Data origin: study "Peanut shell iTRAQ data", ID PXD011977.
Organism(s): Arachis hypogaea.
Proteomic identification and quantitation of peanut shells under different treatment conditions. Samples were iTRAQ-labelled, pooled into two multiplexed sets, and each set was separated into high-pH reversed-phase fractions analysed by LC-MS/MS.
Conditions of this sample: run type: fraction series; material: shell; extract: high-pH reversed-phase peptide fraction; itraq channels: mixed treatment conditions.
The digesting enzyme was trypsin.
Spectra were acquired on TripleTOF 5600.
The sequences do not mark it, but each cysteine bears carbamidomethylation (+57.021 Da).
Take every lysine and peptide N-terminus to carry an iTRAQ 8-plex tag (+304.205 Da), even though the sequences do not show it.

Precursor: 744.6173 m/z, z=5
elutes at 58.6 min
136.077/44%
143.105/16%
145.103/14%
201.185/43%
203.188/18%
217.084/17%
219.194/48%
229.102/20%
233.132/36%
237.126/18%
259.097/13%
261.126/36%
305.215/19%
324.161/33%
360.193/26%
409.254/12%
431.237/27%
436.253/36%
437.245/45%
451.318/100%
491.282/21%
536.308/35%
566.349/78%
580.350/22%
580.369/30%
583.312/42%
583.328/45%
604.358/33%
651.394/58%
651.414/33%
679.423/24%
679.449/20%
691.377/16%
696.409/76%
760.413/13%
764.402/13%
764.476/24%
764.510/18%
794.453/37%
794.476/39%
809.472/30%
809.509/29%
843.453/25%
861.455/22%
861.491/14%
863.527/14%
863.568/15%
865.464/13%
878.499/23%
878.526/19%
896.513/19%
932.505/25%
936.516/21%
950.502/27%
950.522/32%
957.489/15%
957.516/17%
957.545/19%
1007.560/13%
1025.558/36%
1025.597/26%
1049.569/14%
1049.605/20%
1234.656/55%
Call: GELSSTAVNAPMVPPEIVSELAPYVVLAEK (90%)
Share of listed intensity explained: 28%; Backbone bonds with an ion: 10 of 29; Source protein: D-3-phosphoglycerate dehydrogenase (Ahy_B04g068939, A0A444ZB77); Taxon: Arachis hypogaea; Observed mass: 3718.050 Da; Stretches of unproven order: G1-E2, S4-A7, N9-A10, P11-I17, V18-V26
Peak identities: [(136.08, "Y immonium"), (451.32, "y1"), (491.28, "b2"), (536.31, "internal-PPEIV"), (580.37, "y2"), (604.36, "b3"), (651.39, "y3"), (760.41, "b5-H2O"), (764.48, "y4"), (861.46, "b6-H2O"), (861.49, "y13(2+)"), (932.51, "b7-H2O"), (950.50, "b7"), (1049.57, "b8"), (1234.66, "b10")]
Another precursor seems to contribute: MFLLSEFTYDLDK (3+), giving y3 679.42, y4 794.45, b5 896.51, y5 957.52, b6 1025.56